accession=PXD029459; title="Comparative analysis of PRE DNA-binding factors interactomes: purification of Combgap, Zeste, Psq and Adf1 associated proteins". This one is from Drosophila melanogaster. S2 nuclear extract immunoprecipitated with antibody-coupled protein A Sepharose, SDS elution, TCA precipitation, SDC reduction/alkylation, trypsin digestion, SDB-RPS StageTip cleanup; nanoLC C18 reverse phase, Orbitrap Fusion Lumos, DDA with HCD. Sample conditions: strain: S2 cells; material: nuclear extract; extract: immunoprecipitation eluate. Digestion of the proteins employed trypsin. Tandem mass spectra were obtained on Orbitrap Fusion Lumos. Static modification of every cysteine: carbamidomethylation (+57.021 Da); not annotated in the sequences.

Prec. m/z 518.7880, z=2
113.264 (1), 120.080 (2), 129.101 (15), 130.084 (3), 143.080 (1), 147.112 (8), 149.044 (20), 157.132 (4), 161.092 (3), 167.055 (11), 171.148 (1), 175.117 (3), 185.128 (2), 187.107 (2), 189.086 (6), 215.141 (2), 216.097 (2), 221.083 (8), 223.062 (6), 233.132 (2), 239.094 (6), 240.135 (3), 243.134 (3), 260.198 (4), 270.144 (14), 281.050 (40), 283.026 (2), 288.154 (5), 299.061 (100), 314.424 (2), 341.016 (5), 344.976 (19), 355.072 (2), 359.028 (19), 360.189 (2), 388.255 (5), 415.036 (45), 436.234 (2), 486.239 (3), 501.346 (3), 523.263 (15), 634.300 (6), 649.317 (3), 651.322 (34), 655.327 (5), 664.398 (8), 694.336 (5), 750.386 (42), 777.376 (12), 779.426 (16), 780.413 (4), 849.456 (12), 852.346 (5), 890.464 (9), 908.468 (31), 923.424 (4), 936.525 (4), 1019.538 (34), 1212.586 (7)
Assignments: 147.11 y1; 260.20 y2; 388.26 y4; 501.35 y5; 664.40 y6; 779.43 y7; 908.47 y8; 649.32 b5; 777.38 b7; 890.46 b8; 129.10 y1-H2O; 130.08 y1-NH3; 240.14 b2-H2O
Putative peptide: KEDYIGALK
Estimated probability: 99%
Mods: none; Chemical formula: C47H77N11O15; Calculated mass: 1035.5601 Da; Precursor error: +1.3 ppm; Explained intensity: 19%; Bond coverage: 7 of 8; Protein: Carnosine dipeptidase 2, isoform A (Cndp2, Q8MT58); Residues: 19-27